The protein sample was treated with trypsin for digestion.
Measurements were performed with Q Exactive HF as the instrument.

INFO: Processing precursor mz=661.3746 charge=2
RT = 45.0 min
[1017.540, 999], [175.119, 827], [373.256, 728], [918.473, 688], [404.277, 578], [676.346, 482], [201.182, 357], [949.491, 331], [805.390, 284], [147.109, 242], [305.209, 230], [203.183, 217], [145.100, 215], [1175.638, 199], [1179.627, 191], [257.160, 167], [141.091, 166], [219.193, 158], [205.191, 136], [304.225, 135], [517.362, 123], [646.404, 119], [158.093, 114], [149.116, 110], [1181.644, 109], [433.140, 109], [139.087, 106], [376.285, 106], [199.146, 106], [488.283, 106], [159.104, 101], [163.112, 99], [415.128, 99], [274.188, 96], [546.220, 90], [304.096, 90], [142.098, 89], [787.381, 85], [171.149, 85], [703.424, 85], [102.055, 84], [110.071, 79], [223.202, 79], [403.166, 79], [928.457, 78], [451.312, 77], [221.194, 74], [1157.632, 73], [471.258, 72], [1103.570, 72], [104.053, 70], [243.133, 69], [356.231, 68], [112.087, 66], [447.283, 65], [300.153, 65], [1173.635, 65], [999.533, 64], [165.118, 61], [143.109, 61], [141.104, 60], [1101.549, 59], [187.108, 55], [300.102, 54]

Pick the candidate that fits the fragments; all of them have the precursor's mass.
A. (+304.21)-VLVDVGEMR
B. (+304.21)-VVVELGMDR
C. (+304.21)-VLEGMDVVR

The peptide is (+304.21)-VLEGMDVVR (C). Matched b and y ions by option: 5 for A, 3 for B and 12 for C.

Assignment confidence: 99%
Annotation: 175.12 -> y(1)+ | 274.19 -> y(2)+ | 373.26 -> y(3)+ | 488.28 -> y(4)+ | 676.35 -> y(6)+ | 805.39 -> y(7)+ | 918.47 -> y(8)+ | 404.28 -> b(1)+ | 517.36 -> b(2)+ | 646.40 -> b(3)+ | 703.42 -> b(4)+ | 949.49 -> b(6)+ | 158.09 -> y(1)-NH3+ | 257.16 -> y(2)-NH3+ | 356.23 -> y(3)-NH3+ | 471.26 -> y(4)-NH3+ | 787.38 -> y(7)-H2O+ | 376.29 -> a(1)+ | 171.15 -> int. VV-CO | 199.15 -> int. VV | 243.13 -> int. LE | 300.15 -> int. LEG | 304.10 -> int. GMD | 403.17 -> int. GMDV | 433.14 -> int. EGMD | 102.06 -> E immonium | 104.05 -> M immonium | 112.09 -> R-NH3 immonium